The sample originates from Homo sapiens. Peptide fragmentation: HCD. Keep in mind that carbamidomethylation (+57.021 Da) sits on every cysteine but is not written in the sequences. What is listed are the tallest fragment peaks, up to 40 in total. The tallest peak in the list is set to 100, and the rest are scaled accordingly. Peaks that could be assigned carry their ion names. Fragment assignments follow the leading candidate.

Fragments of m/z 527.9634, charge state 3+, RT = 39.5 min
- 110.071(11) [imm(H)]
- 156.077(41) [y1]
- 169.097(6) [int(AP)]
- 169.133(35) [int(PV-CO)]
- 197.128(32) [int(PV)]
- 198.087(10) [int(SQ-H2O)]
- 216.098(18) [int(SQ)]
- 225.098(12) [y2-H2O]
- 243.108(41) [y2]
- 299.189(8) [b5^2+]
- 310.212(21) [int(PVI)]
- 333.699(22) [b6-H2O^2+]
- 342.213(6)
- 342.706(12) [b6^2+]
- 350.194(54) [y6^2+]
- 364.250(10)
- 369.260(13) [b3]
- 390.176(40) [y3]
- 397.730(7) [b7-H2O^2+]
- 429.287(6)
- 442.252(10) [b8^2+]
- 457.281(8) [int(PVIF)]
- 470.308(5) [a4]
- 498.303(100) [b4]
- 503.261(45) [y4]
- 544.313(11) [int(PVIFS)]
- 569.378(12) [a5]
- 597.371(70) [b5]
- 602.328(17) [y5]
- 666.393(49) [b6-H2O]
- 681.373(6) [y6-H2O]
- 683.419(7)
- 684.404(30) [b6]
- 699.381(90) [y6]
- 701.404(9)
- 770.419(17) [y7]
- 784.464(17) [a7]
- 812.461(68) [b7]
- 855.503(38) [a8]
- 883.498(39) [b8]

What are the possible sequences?
RVLEVSQAPVIFSH [99%]

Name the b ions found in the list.
b3, b4, b5, b6, b7 and b8.

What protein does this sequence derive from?
Dipeptidase 3 (DPEP3, Q9H4B8), residues 277 to 290.

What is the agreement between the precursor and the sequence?
Using the theoretical m/z of 527.9631, one obtains an error of +0.6 ppm.

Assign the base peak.
Ion: b4. m/z: 498.303. Corresponds to the first 4 residues (RVLE), charge 1+.